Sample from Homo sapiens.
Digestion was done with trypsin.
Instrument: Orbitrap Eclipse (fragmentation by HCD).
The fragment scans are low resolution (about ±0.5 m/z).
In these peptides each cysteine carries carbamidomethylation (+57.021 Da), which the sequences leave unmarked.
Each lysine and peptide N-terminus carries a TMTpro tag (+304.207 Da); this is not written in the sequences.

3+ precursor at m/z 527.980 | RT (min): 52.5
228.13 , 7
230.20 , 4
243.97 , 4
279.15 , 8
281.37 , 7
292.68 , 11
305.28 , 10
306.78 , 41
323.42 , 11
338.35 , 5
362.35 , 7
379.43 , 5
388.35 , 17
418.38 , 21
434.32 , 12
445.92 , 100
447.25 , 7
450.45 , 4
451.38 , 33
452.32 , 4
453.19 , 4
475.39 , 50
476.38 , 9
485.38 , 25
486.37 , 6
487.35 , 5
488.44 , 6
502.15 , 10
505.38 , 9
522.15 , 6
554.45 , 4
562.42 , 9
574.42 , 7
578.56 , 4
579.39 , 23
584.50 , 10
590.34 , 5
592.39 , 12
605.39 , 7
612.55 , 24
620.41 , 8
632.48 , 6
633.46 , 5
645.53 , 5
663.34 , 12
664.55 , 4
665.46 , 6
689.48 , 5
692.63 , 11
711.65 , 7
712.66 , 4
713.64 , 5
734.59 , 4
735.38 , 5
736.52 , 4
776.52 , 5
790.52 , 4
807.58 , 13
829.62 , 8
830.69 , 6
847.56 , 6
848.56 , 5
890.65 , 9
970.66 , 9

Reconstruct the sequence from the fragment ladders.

A neutral mass of 1580.918 Da follows from the precursor at m/z 527.980 with charge 3+.

For the y series, read from the C-terminus and start from water plus a proton (19.018):
y1 451.38: +432.36 = K(+304.21)
y2 579.39: +128.01 = Q
y3 692.63: +113.24 = L/I
y4 807.58: +114.95 = D
y5 970.66: +163.08 = Y
Subtract the last y ion from the whole peptide (MH+): 611.27 = a gap (could be C(+57.02) + F, or C(+57.02) + M(+15.99), after taking off the terminal +304.21, in either order)

Here is the b series, read from the N-terminus and starting from a proton (1.007):
b1 362.35: +361.34 = G with the terminal +304.21
b2 475.39: +113.04 = L/I
b3 612.55: +137.16 = H
b5 890.65: +278.10 = a gap (could be D + Y, or F + M, or M + M(+15.99), in either order)
From: last b ion; to: whole peptide (MH+ - H2O); difference: 673.26 = a stretch of undetermined residues

The peptide matched here is GLHYDIQK; its mass is calculated as 1580.917 Da. The masses do not tell L from I, so that choice is not read from the ladders.

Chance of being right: 0.99
Assigned peaks: 451.38 -> y1 | 579.39 -> y2 | 692.63 -> y3 | 807.58 -> y4 | 970.66 -> y5 | 554.45 -> y6++ | 362.35 -> b1 | 475.39 -> b2 | 612.55 -> b3 | 306.78 -> b3++ | 388.35 -> b4++ | 890.65 -> b5 | 445.92 -> b5++ | 434.32 -> y1-NH3 | 562.42 -> y2-NH3 | 584.50 -> a3 | 452.32 -> y1 13C | 476.38 -> b2 13C